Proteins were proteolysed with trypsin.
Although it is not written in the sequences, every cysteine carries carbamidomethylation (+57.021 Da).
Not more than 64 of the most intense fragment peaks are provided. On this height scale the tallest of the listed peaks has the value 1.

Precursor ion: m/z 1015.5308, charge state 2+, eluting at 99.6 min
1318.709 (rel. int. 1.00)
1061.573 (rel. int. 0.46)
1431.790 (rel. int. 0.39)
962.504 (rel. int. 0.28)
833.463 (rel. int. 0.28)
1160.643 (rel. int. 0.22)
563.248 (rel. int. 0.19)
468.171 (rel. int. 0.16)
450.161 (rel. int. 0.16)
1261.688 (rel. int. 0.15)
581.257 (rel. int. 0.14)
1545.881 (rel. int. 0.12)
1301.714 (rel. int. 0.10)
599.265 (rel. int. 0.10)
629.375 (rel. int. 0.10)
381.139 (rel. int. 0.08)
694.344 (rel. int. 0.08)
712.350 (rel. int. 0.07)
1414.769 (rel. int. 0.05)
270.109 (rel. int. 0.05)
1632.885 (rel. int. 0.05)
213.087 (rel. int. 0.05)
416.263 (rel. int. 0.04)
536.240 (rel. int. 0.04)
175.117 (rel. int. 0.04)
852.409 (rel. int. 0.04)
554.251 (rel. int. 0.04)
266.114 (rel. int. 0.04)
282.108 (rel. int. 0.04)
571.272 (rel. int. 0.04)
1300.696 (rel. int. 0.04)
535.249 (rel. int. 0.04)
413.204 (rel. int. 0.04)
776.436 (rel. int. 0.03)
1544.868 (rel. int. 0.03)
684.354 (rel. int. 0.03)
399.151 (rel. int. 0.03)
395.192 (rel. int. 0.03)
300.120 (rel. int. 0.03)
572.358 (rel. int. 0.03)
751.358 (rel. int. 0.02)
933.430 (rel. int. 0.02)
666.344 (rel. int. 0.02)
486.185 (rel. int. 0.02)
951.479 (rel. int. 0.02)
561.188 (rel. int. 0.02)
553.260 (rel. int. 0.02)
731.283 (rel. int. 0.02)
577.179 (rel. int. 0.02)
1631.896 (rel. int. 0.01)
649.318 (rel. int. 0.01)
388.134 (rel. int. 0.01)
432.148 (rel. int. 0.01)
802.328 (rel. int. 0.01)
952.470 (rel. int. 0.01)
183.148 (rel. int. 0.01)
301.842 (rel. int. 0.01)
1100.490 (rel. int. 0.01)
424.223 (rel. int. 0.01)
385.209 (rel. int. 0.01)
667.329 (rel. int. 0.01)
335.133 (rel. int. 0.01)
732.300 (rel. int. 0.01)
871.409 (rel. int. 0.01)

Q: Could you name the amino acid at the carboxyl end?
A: Arginine, written R.

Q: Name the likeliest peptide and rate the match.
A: EGPDSLIGTVVEGFGGVGALR
Chance of being right: 0.99
Lower-ranked matches: -

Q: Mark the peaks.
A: 1318.709 [y14]; 1061.573 [y11]; 1431.790 [y15]; 962.504 [y10]; 833.463 [y9]; 1160.643 [y12]; 468.171 [b5-18]; 1261.688 [y13]; 581.257 [b6-18]; 599.265 [b6]; 629.375 [y7]; 381.139 [b4-18]; 694.344 [b7-18]; 712.350 [b7]; 1414.769 [y15-17]; 270.109 [internal GPD]; 213.087 [internal PD]; 416.263 [y4]; 175.117 [y1]; 852.409 [b9-18]; 266.114 [b3-18]; 282.108 [internal PDS-18]; 571.272 [a6]; 1300.696 [y14-18]; 413.204 [internal PDSL]; 776.436 [y8]; 1544.868 [y16]; 684.354 [a7]; 399.151 [b4]; 300.120 [internal PDS]; 572.358 [y6]; 751.358 [b8-18]; 486.185 [b5]; 951.479 [b10-18]; 1631.896 [y17]; 385.209 [internal VVEG]

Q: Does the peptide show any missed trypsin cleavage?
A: Missed sites: 0.

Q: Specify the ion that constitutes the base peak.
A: The peak at m/z 1318.709 is the ion y14, which here means the last 14 residues (GTVVEGFGGVGALR), charge 1+.

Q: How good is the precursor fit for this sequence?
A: The theoretical value, m/z 1015.5313, yields a relative error of -0.5 ppm.

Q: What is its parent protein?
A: chitinase (SMACR_06074, A0A8S8ZG41), residues 485 to 505.